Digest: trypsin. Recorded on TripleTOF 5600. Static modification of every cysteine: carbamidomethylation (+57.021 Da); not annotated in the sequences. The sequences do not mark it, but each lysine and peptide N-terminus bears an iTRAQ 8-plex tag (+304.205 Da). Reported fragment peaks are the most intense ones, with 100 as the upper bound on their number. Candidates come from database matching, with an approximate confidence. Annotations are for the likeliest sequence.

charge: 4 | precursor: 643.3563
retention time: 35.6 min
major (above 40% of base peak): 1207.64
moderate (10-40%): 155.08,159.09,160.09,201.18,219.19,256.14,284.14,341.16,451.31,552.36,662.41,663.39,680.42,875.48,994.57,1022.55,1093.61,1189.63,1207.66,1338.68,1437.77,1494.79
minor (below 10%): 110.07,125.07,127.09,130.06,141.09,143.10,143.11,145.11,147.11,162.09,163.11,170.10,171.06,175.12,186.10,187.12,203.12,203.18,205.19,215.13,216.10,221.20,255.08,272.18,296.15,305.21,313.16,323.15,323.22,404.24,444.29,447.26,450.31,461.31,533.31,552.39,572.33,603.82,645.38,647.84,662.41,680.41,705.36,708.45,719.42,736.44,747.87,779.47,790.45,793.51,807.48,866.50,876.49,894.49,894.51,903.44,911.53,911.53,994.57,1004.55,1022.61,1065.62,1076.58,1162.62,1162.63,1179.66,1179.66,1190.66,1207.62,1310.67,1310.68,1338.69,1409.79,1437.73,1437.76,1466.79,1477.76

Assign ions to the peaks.
451.31: y1
552.36: y2
680.42: y3
793.51: y4
461.31: b1
736.44: b3
807.48: b4
404.24: b4^2+
894.51: b5
1022.55: b6
1093.61: b7
1207.64: b8
1338.69: b9
1437.76: b10
1494.79: b11
662.41: y3-H2O
663.39: y3-NH3
719.42: b3-NH3
790.45: b4-NH3
876.49: b5-H2O
1004.55: b6-H2O
1076.58: b7-NH3
1189.63: b8-H2O
1477.76: b11-NH3
708.45: a3
994.57: a6
1179.66: a8
1466.79: a11
127.09: GP-CO internal
155.08: GP internal
256.14: PW-CO internal
284.14: PW internal
341.16: GPW internal
159.09: immonium W

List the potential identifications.
RQFASQANMVGPWIQTK, probability 99%